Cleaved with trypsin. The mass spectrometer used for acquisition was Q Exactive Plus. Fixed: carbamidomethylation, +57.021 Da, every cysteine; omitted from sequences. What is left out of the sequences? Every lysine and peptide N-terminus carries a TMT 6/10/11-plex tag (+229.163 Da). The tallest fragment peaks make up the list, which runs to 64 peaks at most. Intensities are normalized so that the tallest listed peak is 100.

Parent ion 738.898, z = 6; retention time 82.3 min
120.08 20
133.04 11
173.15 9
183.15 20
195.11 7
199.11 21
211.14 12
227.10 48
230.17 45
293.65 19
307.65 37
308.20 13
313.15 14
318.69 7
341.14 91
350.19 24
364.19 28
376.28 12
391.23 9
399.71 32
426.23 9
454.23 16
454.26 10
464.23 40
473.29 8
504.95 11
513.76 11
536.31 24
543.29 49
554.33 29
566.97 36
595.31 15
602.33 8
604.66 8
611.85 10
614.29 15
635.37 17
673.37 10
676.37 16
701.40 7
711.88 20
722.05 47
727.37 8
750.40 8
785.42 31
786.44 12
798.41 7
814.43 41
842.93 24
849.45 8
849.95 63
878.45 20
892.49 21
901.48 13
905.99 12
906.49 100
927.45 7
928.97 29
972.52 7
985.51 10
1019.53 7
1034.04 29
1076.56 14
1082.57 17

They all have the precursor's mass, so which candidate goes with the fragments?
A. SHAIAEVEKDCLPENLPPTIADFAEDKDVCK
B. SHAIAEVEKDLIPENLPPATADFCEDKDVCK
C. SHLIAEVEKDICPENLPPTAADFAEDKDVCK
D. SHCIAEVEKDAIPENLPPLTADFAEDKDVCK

SHCIAEVEKDAIPENLPPLTADFAEDKDVCK (D). The matched b and y ions number 22 for A, 8 for B, 12 for C and 35 for D.

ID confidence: 0.90
Identified fragments: 120.08 is Imm-F; 133.04 is Imm-C(cam); 183.15 is IP-28 internal; 195.11 is PP internal; 199.11 is PE-28 internal; 211.14 is IP internal; 227.10 is PE internal; 230.17 is intact tag; 307.65 is b3^2; 308.20 is LPP internal; 341.14 is PEN internal; 364.19 is b4^2; 376.28 is y1; 399.71 is b5^2; 454.23 is IPEN internal; 454.26 is b2; 464.23 is b6^2; 473.29 is KD internal; 504.95 is b9^3; 513.76 is b7^2; 536.31 is y2; 543.29 is b10^3; 554.33 is y5^2; 566.97 is b11^3; 595.31 is PPLTAD internal; 602.33 is EKD internal; 604.66 is b12^3; 611.85 is y6^2; 614.29 is b3; 635.37 is y3; 673.37 is EKDA internal; 676.37 is y7^2; 701.40 is VEKD internal; 711.88 is y8^2; 722.05 is y15^3; 727.37 is b4; 750.40 is y4; 785.42 is y9^2; 798.41 is b5; 814.43 is b10^2; 842.93 is y10^2; 849.95 is b11^2; 878.45 is y11^2; 906.49 is b12^2; 927.45 is b6; 928.97 is y12^2; 985.51 is y13^2; 1019.53 is b14^2; 1034.04 is y14^2; 1076.56 is b15^2; 1082.57 is y15^2